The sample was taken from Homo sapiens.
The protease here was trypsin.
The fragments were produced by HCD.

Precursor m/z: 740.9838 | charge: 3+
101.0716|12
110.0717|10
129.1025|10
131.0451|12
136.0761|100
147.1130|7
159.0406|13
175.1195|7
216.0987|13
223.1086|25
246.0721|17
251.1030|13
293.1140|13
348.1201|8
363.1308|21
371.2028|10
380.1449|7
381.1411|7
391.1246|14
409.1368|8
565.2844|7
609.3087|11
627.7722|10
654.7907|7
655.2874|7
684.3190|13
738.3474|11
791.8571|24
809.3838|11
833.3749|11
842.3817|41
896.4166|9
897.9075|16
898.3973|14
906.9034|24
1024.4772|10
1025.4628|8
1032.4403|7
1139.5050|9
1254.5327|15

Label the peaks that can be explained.
mz,ion
101.0716,immonium Q
110.0717,immonium H
129.1025,y1-18
131.0451,a1
136.0761,immonium Y
147.1130,y1
159.0406,b1
216.0987,internal SQ
223.1086,internal SY-28
246.0721,b2
251.1030,internal SY
293.1140,internal YE
371.2028,y3
380.1449,internal SYE
381.1411,a3
391.1246,b3-18
409.1368,b3
609.3087,y5
627.7722,y11^2
684.3190,y12^2
738.3474,y6
791.8571,y14^2
809.3838,y7
833.3749,y15-18^2
842.3817,y15^2
896.4166,y8
897.9075,y16-18^2
898.3973,y16-17^2
906.9034,y16^2
1024.4772,y9
1139.5050,y10
1254.5327,y11

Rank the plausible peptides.
(carb)-DSYETSQLDDQSAETHSHK
Probability correct: 99%

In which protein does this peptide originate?
Osteopontin (SPP1, P10451), residues 223 to 241.